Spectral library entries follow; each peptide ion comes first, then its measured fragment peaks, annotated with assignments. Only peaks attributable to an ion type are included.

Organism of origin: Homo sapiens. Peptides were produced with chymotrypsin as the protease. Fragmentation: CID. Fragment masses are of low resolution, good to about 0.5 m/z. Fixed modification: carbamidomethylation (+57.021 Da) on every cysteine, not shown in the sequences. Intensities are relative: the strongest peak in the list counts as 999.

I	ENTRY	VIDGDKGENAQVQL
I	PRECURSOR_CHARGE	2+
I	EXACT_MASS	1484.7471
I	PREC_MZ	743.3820
Peak m/z | I | Ion
242.2 | 198 | y2-H2O
260.2 | 224 | y2
359.3 | 160 | y3
487.3 | 146 | y4
500.3 | 95 | b5
558.4 | 129 | y5
628.5 | 243 | b6 or y12-H2O^2+
637.6 | 180 | y12^2+
654.5 | 105 | y6-H2O
672.4 | 173 | y6
677.9 | 750 | b13^2+
734.7 | 548 | parent-H2O^2+
814.4 | 239 | b8
815.4 | 147 | b8 13C
858.5 | 94 | y8
928.5 | 179 | b9
929.4 | 105 | b9 13C
999.5 | 335 | b10
1110.5 | 85 | b11-NH3
1127.6 | 577 | b11
1128.6 | 458 | b11 13C
1209.6 | 108 | b12-NH3
1226.7 | 999 | b12
1227.6 | 834 | b12 13C
1273.6 | 90 | y12
1274.6 | 85 | y12 13C
ID confidence: 99%

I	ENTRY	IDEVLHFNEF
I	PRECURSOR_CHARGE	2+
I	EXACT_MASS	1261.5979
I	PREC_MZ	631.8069
Peak m/z | I | Ion
229.1 | 123 | b2
358.2 | 81 | b3
457.3 | 133 | b4
549.4 | 999 | b9^2+
556.3 | 122 | y4
570.3 | 137 | b5
622.7 | 474 | parent-H2O^2+
693.2 | 245 | y5
707.4 | 221 | b6
806.4 | 179 | y6
854.4 | 112 | b7
905.4 | 101 | y7
968.5 | 349 | b8
969.5 | 88 | b8 13C
1034.5 | 202 | y8
1035.5 | 76 | y8 13C
1080.5 | 165 | b9-NH3
1097.5 | 532 | b9
1098.5 | 219 | b9 13C
ID confidence: 99%

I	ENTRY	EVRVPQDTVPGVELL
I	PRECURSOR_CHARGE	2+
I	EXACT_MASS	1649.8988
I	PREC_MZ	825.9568
Peak m/z | I | Ion
484.3 | 41 | b4
627.3 | 871 | y6
628.4 | 143 | y6 13C
704.1 | 80 | b13^2+
726.5 | 63 | y7
760.3 | 193 | b14^2+
817.0 | 132 | parent-H2O^2+
942.6 | 47 | y9
1006.5 | 156 | b9-H2O
1024.5 | 999 | b9
1025.6 | 252 | b9 13C
1167.6 | 57 | y11
1277.6 | 129 | b12
ID confidence: 99%

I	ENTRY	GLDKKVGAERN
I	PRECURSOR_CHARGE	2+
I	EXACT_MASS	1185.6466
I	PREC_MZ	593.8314
Peak m/z | I | Ion
396.2 | 93 | b4-H2O
414.2 | 151 | b4
451.4 | 992 | y8^2+
489.3 | 77 | y4
528.0 | 576 | b10^2+
542.2 | 281 | b5
546.2 | 876 | y5
547.2 | 158 | y5 13C
584.7 | 620 | parent-H2O^2+
623.4 | 239 | b6-H2O
628.3 | 112 | y6-NH3
641.4 | 418 | b6
642.3 | 120 | b6 13C
645.4 | 999 | y6
646.4 | 156 | y6 13C
756.4 | 117 | y7-NH3
773.5 | 808 | y7
774.5 | 93 | y7 13C
898.5 | 122 | b9
ID confidence: 99%